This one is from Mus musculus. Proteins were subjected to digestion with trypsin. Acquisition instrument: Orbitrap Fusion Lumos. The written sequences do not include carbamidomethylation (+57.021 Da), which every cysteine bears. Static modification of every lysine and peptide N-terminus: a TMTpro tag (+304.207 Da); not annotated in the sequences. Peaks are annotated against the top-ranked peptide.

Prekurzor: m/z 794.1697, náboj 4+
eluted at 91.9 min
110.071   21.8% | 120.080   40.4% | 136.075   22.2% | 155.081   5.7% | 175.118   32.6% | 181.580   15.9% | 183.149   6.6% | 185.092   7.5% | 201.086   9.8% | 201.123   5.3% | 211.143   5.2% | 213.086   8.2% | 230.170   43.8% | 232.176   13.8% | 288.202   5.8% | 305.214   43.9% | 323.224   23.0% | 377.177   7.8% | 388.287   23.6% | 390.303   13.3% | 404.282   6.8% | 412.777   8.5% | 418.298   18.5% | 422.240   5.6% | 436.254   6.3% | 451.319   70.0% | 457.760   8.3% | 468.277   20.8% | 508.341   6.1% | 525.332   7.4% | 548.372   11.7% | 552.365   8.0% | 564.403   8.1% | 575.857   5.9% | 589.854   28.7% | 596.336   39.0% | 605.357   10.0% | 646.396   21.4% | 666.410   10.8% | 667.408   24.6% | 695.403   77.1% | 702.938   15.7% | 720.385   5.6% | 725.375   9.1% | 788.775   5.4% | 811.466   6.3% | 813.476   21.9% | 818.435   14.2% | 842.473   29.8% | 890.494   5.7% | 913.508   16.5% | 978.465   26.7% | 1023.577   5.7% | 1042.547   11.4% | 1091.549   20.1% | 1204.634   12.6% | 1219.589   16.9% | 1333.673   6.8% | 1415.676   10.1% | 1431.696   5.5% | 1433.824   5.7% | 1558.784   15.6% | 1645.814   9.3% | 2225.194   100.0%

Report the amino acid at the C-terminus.
Lysine [K].

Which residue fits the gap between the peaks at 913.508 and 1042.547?
The gap is 129.039, which matches glutamate (E), residue mass 129.043.

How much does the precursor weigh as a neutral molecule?
M = (m/z − 1.00728) × 4 = 3172.650 Da.

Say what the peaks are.
451.319 (y1), 552.365 (y2), 666.410 (y3), 813.476 (y4), 468.277 (b1), 596.336 (b3), 695.403 (b4), 842.473 (b5), 913.508 (b6), 1042.547 (b7), 667.408 (a4), 605.357 (internal DGK), 720.385 (internal DGKD), 120.080 (immonium F), 136.075 (immonium Y), 305.214 (cleaved tag)

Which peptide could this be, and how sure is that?
- YAGVFAENAEDADGKDVFNTK: 99%
Likely interfering peptide: KSPQELLCGASLISDR (3+, m/z 794.78): 175.118 (y1), 377.177 (y3), 818.435 (y8), 978.465 (y9), 1091.549 (y10), 1204.634 (y11), 1333.673 (y12), 1558.784 (y14), 1645.814 (y15)